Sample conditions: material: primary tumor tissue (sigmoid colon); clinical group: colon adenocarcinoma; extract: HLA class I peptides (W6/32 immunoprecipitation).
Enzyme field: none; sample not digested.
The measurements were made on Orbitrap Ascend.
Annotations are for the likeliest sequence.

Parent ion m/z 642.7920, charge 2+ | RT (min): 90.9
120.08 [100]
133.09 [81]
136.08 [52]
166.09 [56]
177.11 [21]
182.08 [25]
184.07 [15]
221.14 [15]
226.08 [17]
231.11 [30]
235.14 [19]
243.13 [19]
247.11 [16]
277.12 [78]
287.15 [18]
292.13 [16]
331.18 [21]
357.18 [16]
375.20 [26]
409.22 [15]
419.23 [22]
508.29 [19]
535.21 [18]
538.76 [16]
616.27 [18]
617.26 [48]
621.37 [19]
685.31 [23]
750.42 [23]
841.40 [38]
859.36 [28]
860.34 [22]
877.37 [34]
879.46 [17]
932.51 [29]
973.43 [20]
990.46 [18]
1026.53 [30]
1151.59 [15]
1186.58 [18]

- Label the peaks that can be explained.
  166.09 = y1+ +F; 292.13 = b2+ +QY; 535.21 = b4+ +EN; 877.37 = b7+ +VEN; 990.46 = b8+ +L; 277.12 = y2-H2O+; 616.27 = b5-H2O+; 617.26 = b5-NH3+; 859.36 = b7-H2O+; 860.34 = b7-NH3+; 973.43 = b8-NH3+; 243.13 = int. LE; 357.18 = int. ENL; 120.08 = immonium F; 136.08 = immonium Y

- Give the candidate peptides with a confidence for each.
  - QYENVENLEF 99%
Probable second peptide in the scan: EEFEELVRAY, charge 2, m/z 642.81; its peaks: 182.08 = y1+; 409.22 = y3+; 508.29 = y4+; 621.37 = y5+; 750.42 = y6+; 879.46 = y7+; 1026.53 = y8+